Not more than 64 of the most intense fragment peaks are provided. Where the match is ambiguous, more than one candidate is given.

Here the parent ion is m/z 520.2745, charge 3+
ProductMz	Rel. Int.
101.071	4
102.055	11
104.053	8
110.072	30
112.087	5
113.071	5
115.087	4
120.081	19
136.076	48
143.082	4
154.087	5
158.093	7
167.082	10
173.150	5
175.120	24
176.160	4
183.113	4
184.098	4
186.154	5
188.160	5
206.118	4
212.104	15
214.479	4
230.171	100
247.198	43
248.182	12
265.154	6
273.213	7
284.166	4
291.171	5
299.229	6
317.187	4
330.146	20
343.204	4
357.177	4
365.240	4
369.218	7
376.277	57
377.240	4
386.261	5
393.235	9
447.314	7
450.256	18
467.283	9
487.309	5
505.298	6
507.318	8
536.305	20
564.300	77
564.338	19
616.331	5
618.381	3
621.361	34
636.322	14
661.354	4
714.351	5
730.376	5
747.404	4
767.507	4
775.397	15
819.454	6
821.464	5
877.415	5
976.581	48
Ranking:
1. [TMT6plex]-YGNPNYGGMK[TMT6plex], firm
Elemental formula: C64[13C]8H109N15[15N]2O19S | Mass error: +0.1 ppm | Backbone bonds with an ion: 9 of 9 | From protein: Nuclear cap-binding protein subunit 3 (NCBP3, Q53F19) | Organism: Homo sapiens | Residues the ladder does not order: none
Labelled peaks: 104.053 -> M immonium | 136.076 -> Y immonium | 230.171 -> tag ion | 365.240 -> a1 | 376.277 -> y1 | 393.235 -> b1 | 450.256 -> b2 | 507.318 -> y2 | 536.305 -> a3 | 564.300 -> b3 | 564.338 -> y3 | 621.361 -> y4 | 661.354 -> b4 | 747.404 -> a5 | 775.397 -> b5

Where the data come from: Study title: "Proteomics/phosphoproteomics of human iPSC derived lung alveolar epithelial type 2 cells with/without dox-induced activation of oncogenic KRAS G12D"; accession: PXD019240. Sample origin: Homo sapiens. Sample conditions: strain: iPSC line with NKX2-1 GFP and SFTPC tdTomato reporters; material: iPSC-derived alveolar epithelial type 2 cells; genotype: doxycycline-inducible KRAS G12D in AAVS1; extract: whole proteome; tmt mix: doxycycline vs vehicle. The proteins were cleaved with trypsin. Spectrometer: Q Exactive HF-X. Note that fragments of known charge are reported as if singly charged.